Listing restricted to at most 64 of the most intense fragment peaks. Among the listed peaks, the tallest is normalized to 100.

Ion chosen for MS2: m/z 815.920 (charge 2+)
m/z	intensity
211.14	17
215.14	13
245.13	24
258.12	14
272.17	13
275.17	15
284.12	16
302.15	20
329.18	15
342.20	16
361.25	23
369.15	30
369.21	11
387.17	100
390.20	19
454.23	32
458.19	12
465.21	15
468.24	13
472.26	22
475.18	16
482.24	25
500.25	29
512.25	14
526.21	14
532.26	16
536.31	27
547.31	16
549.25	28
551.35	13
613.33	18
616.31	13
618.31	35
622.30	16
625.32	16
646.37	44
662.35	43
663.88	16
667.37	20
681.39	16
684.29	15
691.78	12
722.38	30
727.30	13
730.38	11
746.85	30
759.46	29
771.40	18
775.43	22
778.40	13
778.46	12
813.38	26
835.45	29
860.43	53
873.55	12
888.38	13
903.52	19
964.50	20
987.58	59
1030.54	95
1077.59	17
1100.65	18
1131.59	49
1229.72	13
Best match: EAWLTGILEDLDQK
Probability: 99%
Modifications: none; Theoretical neutral mass: 1629.8250 Da; Explained intensity: 31%; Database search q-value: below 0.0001; Measured neutral mass: 1629.825 Da; Residues the ladder does not order: E1-W3, G6-I7, L8-E9, D10-L11, Q13-K14
Labelled peaks: y2 at 275.17, b3-H2O at 369.15, b3 at 387.17, y3 at 390.20, b4-H2O at 482.24, b4 at 500.25, y5 at 618.31, b7 at 771.40, y7 at 860.43, y9 at 1030.54, y10 at 1131.59

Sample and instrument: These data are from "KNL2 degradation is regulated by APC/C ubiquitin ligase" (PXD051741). Sample source (organism): Arabidopsis thaliana. The sample: extract: IgG bead affinity purification, in-gel tryptic digest. Protease for the digest: trypsin. Instrument: maXis.